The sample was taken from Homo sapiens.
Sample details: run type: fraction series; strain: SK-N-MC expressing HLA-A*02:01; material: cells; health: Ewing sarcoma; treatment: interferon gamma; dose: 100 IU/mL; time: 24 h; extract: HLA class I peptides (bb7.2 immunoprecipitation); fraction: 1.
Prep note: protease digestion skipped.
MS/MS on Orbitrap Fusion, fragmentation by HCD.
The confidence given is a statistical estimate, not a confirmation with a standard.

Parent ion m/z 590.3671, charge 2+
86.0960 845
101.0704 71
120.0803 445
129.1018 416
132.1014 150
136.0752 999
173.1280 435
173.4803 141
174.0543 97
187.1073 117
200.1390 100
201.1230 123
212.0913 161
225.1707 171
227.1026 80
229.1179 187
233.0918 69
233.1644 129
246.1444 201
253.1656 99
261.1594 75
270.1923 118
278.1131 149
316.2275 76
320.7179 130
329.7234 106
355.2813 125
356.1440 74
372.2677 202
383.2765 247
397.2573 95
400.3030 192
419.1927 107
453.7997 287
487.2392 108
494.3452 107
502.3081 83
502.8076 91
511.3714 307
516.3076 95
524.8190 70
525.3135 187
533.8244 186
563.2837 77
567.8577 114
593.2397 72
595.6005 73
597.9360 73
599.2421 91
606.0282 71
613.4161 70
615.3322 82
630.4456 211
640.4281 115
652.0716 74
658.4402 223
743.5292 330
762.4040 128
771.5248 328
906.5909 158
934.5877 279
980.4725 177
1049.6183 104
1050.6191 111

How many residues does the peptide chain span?
9 residues in total.

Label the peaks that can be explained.
y1+ (132.10), y2+ (246.14), b2+ (270.19), b3+ (383.28), b4+ (511.37), b5+ (658.44), b5++ (329.72), b6+ (771.52), b7+ (934.59), b8++ (524.82), y2-NH3+ (229.12), b2-NH3+ (253.17), b4-NH3+ (494.35), b5-H2O+ (640.43), b5-H2O++ (320.72), b8-NH3++ (516.31), a3+ (355.28), a5+ (630.45), a6+ (743.53), a7+ (906.59), int. FI-CO (233.16), int. FI (261.16), int. YN (278.11), immonium L/I (86.10), immonium F (120.08), immonium Y (136.08)

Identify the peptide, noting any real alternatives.
RLIKFIYNI
Estimated probability: 99%
Lower-ranked matches: n/a

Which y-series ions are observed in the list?
y1 and y2.